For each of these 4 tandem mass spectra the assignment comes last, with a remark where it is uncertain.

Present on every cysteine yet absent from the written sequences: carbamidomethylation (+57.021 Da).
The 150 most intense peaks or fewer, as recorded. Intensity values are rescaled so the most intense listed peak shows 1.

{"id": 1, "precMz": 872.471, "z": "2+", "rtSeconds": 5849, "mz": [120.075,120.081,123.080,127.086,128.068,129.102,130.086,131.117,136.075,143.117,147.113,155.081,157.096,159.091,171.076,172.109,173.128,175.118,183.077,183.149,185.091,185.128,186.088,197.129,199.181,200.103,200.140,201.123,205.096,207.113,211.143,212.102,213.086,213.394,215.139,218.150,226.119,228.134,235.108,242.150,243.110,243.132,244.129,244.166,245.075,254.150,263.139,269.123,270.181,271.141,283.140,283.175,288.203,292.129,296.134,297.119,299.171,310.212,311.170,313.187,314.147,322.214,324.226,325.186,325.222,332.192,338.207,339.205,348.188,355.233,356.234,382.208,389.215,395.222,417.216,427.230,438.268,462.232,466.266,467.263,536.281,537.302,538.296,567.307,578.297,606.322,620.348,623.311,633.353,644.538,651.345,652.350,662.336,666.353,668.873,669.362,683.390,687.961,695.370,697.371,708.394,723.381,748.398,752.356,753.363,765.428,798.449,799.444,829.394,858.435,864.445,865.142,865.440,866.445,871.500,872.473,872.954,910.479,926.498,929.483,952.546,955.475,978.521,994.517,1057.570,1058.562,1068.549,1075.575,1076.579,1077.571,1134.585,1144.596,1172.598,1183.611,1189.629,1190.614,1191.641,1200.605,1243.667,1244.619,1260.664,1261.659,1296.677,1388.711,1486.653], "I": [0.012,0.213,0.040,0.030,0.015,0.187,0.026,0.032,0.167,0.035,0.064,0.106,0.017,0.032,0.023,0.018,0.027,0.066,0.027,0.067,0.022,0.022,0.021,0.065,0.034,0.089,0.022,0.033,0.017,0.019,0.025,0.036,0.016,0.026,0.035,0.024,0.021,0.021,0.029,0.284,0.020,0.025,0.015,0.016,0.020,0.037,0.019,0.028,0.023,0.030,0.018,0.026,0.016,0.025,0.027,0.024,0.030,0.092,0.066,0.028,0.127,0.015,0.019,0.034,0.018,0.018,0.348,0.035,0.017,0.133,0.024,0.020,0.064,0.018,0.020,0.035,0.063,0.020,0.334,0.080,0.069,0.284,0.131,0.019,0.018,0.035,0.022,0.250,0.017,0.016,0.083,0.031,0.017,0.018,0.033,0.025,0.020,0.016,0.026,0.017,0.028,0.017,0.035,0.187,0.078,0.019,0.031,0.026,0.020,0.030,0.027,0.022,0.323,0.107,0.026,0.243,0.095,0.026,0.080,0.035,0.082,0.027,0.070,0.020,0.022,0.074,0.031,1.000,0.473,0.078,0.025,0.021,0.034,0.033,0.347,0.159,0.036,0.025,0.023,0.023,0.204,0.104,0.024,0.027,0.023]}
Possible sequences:
* QLLQANPILESFGNAK selected as M+1 (0.70)
* Q[Deamidated]LLQANPILESFGNAK (0.20)
The extra dalton could be deamidation or an isotope peak.
Identified fragments under the best match: 147.113 -> y1 | 218.150 -> y2 | 332.192 -> y3 | 389.215 -> y4 | 536.281 -> y5 | 623.311 -> y6 | 752.356 -> y7 | 865.440 -> y8 | 978.521 -> y9 | 1075.575 -> y10 | 538.296 -> y10 2+ | 1189.629 -> y11 | 1260.664 -> y12 | 1388.711 -> y13 | 242.150 -> b2 | 355.233 -> b3 | 765.428 -> b7 | 129.102 -> y1-H2O | 130.086 -> y1-NH3 | 200.140 -> y2-H2O | 201.123 -> y2-NH3 | 1057.570 -> y10-H2O | 1172.598 -> y11-NH3 | 338.207 -> b3-NH3 | 466.266 -> b4-NH3 | 537.302 -> b5-NH3 | 651.345 -> b6-NH3 | 748.398 -> b7-NH3 | 172.109 -> int QA-CO | 183.149 -> int PI-CO | 186.088 -> int AN | 200.103 -> int QA | 205.096 -> int FG | 207.113 -> int SF-CO | 211.143 -> int PI | 212.102 -> int NP | 215.139 -> int LE-CO | 235.108 -> int SF | 243.110 -> int GNA | 243.132 -> int LE | 283.140 -> int ANP | 292.129 -> int SFG | 313.187 -> int LQA | 314.147 -> int QAN | 324.226 -> int PIL | 325.186 -> int NPI | 427.230 -> int LQAN | 438.268 -> int NPIL | 120.081 -> imm(F) | 356.234 -> b3 iso1 | 652.350 -> b6-NH3 iso1 | 753.363 -> y7 iso1 | 866.445 -> y8 iso1 | 1076.579 -> y10 iso1 | 1261.659 -> y12 iso1

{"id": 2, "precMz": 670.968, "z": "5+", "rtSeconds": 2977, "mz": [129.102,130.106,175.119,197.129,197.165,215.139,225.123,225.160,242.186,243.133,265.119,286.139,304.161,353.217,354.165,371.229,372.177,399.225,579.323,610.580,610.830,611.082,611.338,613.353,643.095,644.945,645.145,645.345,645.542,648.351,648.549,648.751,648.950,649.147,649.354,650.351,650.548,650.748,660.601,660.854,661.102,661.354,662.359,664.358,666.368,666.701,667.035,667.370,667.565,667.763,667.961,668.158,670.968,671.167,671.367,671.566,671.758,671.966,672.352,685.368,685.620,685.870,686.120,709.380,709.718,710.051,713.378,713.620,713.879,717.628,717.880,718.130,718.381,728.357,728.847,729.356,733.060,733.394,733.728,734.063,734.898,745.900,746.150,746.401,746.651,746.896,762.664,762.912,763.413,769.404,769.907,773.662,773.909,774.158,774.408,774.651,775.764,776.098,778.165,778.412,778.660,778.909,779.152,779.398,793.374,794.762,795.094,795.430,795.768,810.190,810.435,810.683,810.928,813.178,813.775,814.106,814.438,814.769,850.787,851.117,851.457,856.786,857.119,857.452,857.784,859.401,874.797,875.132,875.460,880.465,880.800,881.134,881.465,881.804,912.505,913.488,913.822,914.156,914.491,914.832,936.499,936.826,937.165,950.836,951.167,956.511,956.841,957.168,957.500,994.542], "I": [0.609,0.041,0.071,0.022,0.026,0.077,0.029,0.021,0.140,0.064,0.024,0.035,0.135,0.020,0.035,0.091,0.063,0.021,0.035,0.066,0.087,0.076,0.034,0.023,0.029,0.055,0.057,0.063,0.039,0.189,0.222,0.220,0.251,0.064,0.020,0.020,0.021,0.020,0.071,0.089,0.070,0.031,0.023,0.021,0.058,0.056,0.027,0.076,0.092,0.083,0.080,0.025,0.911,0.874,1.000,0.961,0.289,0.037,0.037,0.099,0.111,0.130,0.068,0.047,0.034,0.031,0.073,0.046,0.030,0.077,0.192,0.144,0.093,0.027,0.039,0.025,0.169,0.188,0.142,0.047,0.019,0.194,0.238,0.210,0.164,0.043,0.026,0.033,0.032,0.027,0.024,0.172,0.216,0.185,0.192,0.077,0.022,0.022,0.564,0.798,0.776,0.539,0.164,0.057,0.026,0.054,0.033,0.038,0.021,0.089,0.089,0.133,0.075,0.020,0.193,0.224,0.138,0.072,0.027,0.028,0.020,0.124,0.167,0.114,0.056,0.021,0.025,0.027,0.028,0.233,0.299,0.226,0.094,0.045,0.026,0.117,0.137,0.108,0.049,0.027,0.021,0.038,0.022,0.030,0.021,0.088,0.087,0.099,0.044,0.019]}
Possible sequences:
* LKELEVAEGGKAELERLQAEAQQLRKEER (0.99)
Elemental formula: C142H244N44O49 | Share of listed intensity explained: 50%
Identified fragments: 175.119 -> y1 | 304.161 -> y2 | 579.323 -> y9 2+ | 666.368 -> y16 3+ | 709.380 -> y17 3+ | 733.060 -> y18 3+ | 775.764 -> y19 3+ | 794.762 -> y20 3+ | 813.775 -> y21 3+ | 856.786 -> y22 3+ | 880.465 -> y23 3+ | 913.488 -> y24 3+ | 956.511 -> y25 3+ | 648.351 -> y28 5+ | 242.186 -> b2 | 371.229 -> b3 | 613.353 -> b5 | 912.505 -> b8 | 225.160 -> b2-NH3 | 353.217 -> b3-H2O | 667.370 -> p-H2O 5+ | 667.565 -> p-NH3 5+ | 670.968 -> p 5+ | 648.549 -> y28 5+ iso1 | 648.751 -> y28 5+ iso2 | 648.950 -> y28 5+ iso3 | 666.701 -> y16 3+ iso1 | 667.035 -> y16 3+ iso2 | 667.763 -> p-NH3 5+ iso1 | 667.961 -> p-NH3 5+ iso2 | 668.158 -> p-NH3 5+ iso3 | 671.167 -> p 5+ iso1 | 671.367 -> p 5+ iso2 | 671.566 -> p 5+ iso3 | 709.718 -> y17 3+ iso1 | 710.051 -> y17 3+ iso2 | 733.394 -> y18 3+ iso1 | 733.728 -> y18 3+ iso2 | 734.063 -> y18 3+ iso3 | 776.098 -> y19 3+ iso1 | 795.094 -> y20 3+ iso1 | 795.430 -> y20 3+ iso2 | 795.768 -> y20 3+ iso3 | 814.106 -> y21 3+ iso1 | 814.438 -> y21 3+ iso2 | 814.769 -> y21 3+ iso3 | 857.119 -> y22 3+ iso1 | 857.452 -> y22 3+ iso2 | 857.784 -> y22 3+ iso3 | 880.800 -> y23 3+ iso1 | 881.134 -> y23 3+ iso2 | 881.465 -> y23 3+ iso3 | 913.822 -> y24 3+ iso1 | 914.156 -> y24 3+ iso2 | 914.491 -> y24 3+ iso3 | 956.841 -> y25 3+ iso1 | 957.168 -> y25 3+ iso2 | 957.500 -> y25 3+ iso3

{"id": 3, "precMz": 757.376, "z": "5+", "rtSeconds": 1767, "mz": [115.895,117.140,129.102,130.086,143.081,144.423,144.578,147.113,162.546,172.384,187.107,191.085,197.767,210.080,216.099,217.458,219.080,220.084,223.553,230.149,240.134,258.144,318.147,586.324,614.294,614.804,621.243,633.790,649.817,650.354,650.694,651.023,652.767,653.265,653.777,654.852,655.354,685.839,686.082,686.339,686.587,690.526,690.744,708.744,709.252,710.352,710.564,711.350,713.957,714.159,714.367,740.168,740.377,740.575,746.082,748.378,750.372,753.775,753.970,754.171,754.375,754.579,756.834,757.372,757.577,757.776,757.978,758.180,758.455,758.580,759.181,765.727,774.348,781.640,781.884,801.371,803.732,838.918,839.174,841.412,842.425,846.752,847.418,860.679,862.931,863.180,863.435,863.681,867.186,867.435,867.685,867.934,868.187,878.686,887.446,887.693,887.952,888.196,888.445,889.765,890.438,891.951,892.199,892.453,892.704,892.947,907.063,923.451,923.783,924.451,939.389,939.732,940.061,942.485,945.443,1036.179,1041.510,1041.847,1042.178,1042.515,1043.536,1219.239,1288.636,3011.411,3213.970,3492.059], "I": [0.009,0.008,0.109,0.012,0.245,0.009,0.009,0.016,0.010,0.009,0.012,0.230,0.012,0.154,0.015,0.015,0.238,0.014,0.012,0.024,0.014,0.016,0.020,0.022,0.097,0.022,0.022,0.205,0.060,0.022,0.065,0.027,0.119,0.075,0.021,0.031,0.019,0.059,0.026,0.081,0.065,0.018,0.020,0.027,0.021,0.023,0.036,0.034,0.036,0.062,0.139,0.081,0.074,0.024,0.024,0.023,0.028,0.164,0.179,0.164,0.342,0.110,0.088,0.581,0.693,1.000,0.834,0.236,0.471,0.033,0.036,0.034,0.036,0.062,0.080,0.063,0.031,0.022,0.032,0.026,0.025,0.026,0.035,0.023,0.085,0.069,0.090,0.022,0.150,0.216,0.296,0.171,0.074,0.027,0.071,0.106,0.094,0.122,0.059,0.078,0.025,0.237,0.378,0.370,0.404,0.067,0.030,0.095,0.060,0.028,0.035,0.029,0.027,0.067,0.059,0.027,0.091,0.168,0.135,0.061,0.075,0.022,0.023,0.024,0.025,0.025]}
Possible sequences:
* SMVNTKPEKTEEDSEEVREQKHKTFVEKYEK (0.90)
Elemental formula: C162H260N44O58S | Share of listed intensity explained: 47%
Identified fragments: 147.113 -> y1 | 942.485 -> y7 | 1043.536 -> y8 | 586.324 -> y9 2+ | 654.852 -> y10 2+ | 650.354 -> y15 3+ | 803.732 -> y19 3+ | 846.752 -> y20 3+ | 889.765 -> y21 3+ | 923.451 -> y22 3+ | 1041.510 -> y25 3+ | 219.080 -> b2 | 318.147 -> b3 | 129.102 -> y1-H2O | 130.086 -> y1-NH3 | 258.144 -> y2-H2O | 740.377 -> b7-H2O | 614.294 -> b11-H2O 2+ | 614.804 -> b11-NH3 2+ | 191.085 -> a2 | 753.775 -> p-H2O 5+ | 753.970 -> p-NH3 5+ | 757.372 -> p 5+ | 220.084 -> b2 iso1 | 655.354 -> y10 2+ iso1 | 754.171 -> p-NH3 5+ iso1 | 754.375 -> p-NH3 5+ iso2 | 754.579 -> p-NH3 5+ iso3 | 757.577 -> p 5+ iso1 | 757.776 -> p 5+ iso2 | 757.978 -> p 5+ iso3 | 923.783 -> y22 3+ iso1 | 1041.847 -> y25 3+ iso1 | 1042.178 -> y25 3+ iso2 | 1042.515 -> y25 3+ iso3

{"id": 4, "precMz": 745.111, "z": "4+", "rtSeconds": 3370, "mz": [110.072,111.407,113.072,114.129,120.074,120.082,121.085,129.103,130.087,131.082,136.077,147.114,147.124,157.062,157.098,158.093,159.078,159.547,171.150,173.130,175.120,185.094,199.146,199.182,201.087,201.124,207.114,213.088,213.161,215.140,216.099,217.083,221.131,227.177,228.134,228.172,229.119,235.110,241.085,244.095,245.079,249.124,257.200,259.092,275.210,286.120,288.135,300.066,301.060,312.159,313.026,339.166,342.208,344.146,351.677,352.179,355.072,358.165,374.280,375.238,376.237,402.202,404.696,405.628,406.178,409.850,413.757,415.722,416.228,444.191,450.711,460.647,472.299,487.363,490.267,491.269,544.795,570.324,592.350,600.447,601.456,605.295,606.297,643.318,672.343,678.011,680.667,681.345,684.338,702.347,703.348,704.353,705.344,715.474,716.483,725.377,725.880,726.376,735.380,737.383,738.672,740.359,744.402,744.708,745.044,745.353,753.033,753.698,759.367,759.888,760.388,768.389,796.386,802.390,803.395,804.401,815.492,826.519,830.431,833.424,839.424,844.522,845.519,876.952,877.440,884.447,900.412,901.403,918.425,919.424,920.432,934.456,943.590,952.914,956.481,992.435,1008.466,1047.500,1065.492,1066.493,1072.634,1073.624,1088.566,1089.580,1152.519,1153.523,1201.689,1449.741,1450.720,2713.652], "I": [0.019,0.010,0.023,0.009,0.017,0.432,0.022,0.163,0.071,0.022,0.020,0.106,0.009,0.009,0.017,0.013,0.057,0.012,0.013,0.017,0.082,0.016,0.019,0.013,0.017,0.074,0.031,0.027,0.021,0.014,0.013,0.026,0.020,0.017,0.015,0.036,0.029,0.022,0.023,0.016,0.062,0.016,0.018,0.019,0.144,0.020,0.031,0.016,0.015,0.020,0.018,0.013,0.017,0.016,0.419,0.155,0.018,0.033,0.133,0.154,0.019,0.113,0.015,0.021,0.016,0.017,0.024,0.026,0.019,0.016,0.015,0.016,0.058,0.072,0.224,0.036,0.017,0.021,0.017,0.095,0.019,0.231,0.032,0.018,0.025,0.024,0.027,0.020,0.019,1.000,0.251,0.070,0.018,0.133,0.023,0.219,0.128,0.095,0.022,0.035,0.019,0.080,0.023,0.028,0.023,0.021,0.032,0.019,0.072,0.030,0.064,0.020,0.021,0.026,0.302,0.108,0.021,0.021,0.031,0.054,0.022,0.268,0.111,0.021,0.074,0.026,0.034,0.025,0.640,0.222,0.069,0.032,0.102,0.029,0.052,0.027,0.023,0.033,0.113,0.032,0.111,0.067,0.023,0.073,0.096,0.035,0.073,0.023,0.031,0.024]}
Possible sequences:
* YPQFISRVRGRGTFCSFDTPDDSIR (0.90)
Elemental formula: C130H197N39O40S | Share of listed intensity explained: 55%
Identified fragments: 175.120 -> y1 | 375.238 -> y3 | 490.267 -> y4 | 605.295 -> y5 | 702.347 -> y6 | 351.677 -> y6 2+ | 803.395 -> y7 | 402.202 -> y7 2+ | 918.425 -> y8 | 1065.492 -> y9 | 1152.519 -> y10 | 704.353 -> y24 4+ | 158.093 -> y1-NH3 | 684.338 -> y6-H2O | 900.412 -> y8-H2O | 901.403 -> y8-NH3 | 450.711 -> y8-H2O 2+ | 131.082 -> int GT-CO | 159.078 -> int GT | 173.130 -> int IS-CO | 185.094 -> int PD-CO | 201.124 -> int IS | 207.114 -> int SF-CO | 213.088 -> int PD | 217.083 -> int DT | 221.131 -> int TF-CO | 235.110 -> int SF | 249.124 -> int TF | 120.082 -> imm(F) | 136.077 -> imm(Y) | 121.085 -> imm(F) iso1 | 352.179 -> y6 2+ iso1 | 376.237 -> y3 iso1 | 491.269 -> y4 iso1 | 606.297 -> y5 iso1 | 703.348 -> y6 iso1 | 804.401 -> y7 iso1 | 919.424 -> y8 iso1 | 920.432 -> y8 iso2 | 1066.493 -> y9 iso1 | 1153.523 -> y10 iso1

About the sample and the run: This one is from Homo sapiens. Proteins were subjected to digestion with trypsin. Ions fragmented via HCD.